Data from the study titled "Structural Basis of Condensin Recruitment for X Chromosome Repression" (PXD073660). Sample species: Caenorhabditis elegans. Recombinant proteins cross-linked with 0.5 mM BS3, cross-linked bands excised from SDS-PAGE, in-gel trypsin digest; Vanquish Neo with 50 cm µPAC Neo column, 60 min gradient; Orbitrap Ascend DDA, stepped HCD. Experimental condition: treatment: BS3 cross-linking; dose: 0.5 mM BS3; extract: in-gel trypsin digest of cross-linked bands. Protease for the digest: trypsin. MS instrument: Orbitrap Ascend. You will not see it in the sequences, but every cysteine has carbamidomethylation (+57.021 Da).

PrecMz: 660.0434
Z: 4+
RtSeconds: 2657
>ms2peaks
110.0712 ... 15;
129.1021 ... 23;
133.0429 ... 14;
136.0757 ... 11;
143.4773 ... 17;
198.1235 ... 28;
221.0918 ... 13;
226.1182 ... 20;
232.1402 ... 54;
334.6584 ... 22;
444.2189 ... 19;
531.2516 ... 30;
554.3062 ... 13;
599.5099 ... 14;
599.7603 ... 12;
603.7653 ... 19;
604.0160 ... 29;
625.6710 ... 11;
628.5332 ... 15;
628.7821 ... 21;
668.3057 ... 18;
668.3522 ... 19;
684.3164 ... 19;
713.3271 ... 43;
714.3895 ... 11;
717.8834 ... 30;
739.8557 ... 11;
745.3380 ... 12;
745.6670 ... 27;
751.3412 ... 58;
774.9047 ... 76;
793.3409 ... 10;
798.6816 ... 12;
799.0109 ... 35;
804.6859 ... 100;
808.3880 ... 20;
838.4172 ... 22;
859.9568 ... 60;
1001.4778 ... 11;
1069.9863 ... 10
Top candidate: GSVCNSS[-18.0106]NSFHSLNYYGIHSPDGR
Conf.: 25%
Other possibilities: GSVCNSSNS[-18.0106]FHSLNYYGIHSPDGR - 25%; GSVCNS[-18.0106]SNSFHSLNYYGIHSPDGR - 25%; GS[-18.0106]VCNSSNSFHSLNYYGIHSPDGR - 10%
These differ only in where the modification sits.
Assignments for the first candidate: imm. H at 110.0712 | imm. C(cam) at 133.0429 | imm. Y at 136.0757 | b3-H2O at 226.1182 | y2 at 232.1402 | y6 2+ at 334.6584 | y4 at 444.2189 | y5 at 531.2516 | y6 at 668.3057 | y13 2+ at 739.8557 | y20 3+ at 745.3380 | y20 3+ iso1 at 745.6670 | y21 3+ at 798.6816 | y14 2+ at 808.3880 | y8 at 838.4172 | y9 at 1001.4778